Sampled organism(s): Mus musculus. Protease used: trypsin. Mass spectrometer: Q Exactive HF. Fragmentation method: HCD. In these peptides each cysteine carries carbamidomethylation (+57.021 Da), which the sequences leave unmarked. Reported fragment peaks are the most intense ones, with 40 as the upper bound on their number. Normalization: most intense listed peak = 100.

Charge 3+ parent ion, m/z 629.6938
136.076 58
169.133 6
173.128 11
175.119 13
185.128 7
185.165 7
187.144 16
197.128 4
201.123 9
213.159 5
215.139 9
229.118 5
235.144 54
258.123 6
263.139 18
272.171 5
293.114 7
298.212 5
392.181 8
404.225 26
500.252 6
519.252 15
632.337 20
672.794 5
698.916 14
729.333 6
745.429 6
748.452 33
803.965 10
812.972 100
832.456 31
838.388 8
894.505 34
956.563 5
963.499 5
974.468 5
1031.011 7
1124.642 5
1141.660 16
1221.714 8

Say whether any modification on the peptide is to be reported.
None.

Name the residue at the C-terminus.
R (arginine).

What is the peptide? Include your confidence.
VYEVVRPLVSLLDTQR
Probability: 99%

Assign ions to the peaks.
immonium Y 136.076 | internal SL-CO 173.128 | y(1) 175.119 | internal LV-CO 185.165 | internal SL 201.123 | internal LV 213.159 | internal EV 229.118 | a(2) 235.144 | b(2) 263.139 | internal YE 293.114 | b(3) 392.181 | y(3) 404.225 | y(4) 519.252 | y(5) 632.337 | y(12)++ 698.916 | y(13)++ 748.452 | y(14)-H2O++ 803.965 | y(14)++ 812.972 | y(7) 832.456 | y(15)++ 894.505 | b(8) 956.563 | b(10)-H2O 1124.642 | y(10) 1141.660

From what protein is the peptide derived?
Protein unc-45 homolog B (Unc45b, Q8CGY6), residues 716 to 731.